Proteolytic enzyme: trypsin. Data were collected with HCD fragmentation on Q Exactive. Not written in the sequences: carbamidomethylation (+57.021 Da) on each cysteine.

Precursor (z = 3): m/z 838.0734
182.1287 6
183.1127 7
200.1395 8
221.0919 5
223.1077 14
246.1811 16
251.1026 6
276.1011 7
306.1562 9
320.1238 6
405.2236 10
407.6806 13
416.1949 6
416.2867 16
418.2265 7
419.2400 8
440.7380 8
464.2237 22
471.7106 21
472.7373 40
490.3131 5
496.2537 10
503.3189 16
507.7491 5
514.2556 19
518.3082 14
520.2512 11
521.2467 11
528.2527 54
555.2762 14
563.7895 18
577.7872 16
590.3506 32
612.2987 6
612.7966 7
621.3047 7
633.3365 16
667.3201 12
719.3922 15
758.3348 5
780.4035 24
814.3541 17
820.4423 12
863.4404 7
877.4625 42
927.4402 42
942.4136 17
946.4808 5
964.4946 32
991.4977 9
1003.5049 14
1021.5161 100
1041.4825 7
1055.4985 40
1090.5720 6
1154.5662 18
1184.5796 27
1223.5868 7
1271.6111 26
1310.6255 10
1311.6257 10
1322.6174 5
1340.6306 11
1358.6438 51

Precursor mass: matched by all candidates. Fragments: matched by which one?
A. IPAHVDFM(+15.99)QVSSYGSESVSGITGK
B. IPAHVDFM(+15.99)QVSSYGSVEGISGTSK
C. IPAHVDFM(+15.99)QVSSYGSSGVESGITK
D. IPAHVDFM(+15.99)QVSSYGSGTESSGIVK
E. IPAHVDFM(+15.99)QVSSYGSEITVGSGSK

D (IPAHVDFM(+15.99)QVSSYGSGTESSGIVK). Ion matches (b and y): 17 for A, 17 for B, 17 for C, 23 for D and 17 for E.

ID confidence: 0.99
Identified fragments: int. YG (221.0919), int. SY-CO (223.1077), y2 (246.1811), int. SY (251.1026), int. M(+15.99)Q (276.1011), int. PAH (306.1562), int. PAHV (405.2236), y4 (416.2867), b4 (419.2400), b8++ (464.2237), a5 (490.3131), y5 (503.3189), b5 (518.3082), int. PAHVD (520.2512), b9++ (528.2527), b10++ (577.7872), y6 (590.3506), b11-H2O++ (612.2987), b11-H2O++ isotope (612.7966), b11++ (621.3047), b6 (633.3365), int. PAHVDF (667.3201), y7 (719.3922), b7 (780.4035), y8 (820.4423), b8-CH4SO (863.4404), y9 (877.4625), b8 (927.4402), y10-H2O (946.4808), y10 (964.4946), b9-CH4SO (991.4977), y11-H2O (1003.5049), y11 (1021.5161), b9 (1055.4985), b10-CH4SO (1090.5720), b10 (1154.5662), y12 (1184.5796), b11-H2O (1223.5868), y13 (1271.6111), b12-H2O (1310.6255), b12-H2O isotope (1311.6257), y14-H2O (1340.6306), y14 (1358.6438)